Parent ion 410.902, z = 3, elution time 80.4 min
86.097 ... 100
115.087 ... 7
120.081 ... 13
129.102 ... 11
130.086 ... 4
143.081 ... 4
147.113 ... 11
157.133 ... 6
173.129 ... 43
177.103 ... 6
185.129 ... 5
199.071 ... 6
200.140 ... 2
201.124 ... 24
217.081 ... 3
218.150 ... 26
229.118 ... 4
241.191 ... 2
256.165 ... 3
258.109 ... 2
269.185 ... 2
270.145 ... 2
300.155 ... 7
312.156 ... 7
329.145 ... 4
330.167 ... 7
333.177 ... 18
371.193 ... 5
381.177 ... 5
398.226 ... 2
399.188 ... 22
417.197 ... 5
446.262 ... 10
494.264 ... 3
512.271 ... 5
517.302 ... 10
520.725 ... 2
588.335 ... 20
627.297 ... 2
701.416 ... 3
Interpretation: SIESIIAAIDAK
P(correct): 99%
Mods: none
Formula: C54H95N13O19
Theoretical neutral mass: 1229.6867 Da
Explained intensity: 89%
Bonds covered: 10 of 11
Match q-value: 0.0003
Residues whose order the peaks leave open: S1-I2
Ions assigned:
86.097 ... 100 [L/I immonium]
115.087 ... 7 [int. AA-CO]
120.081 ... 13 [?]
129.102 ... 11 [y1-H2O]
130.086 ... 4 [y1-NH3]
143.081 ... 4 [int. AA]
147.113 ... 11 [y1]
157.133 ... 6 [int. IA-CO]
173.129 ... 43 [a2]
177.103 ... 6 [?]
185.129 ... 5 [int. IA]
199.071 ... 6 [int. ES-H2O]
200.140 ... 2 [y2-H2O]
201.124 ... 24 [b2]
217.081 ... 3 [int. ES]
218.150 ... 26 [y2]
229.118 ... 4 [int. ID]
241.191 ... 2 [?]
256.165 ... 3 [int. IAA]
258.109 ... 2 [?]
269.185 ... 2 [?]
270.145 ... 2 [?]
300.155 ... 7 [int. AID]
312.156 ... 7 [b3-H2O]
329.145 ... 4 [?]
330.167 ... 7 [b3]
333.177 ... 18 [y3]
371.193 ... 5 [int. AAID]
381.177 ... 5 [?]
398.226 ... 2 [?]
399.188 ... 22 [b4-H2O]
417.197 ... 5 [b4]
446.262 ... 10 [y4]
494.264 ... 3 [?]
512.271 ... 5 [b5-H2O]
517.302 ... 10 [y5]
520.725 ... 2 [?]
588.335 ... 20 [y6]
627.297 ... 2 [?]
701.416 ... 3 [y7]

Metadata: Cleavage enzyme: trypsin. Spectra from Q Exactive, fragmentation method HCD.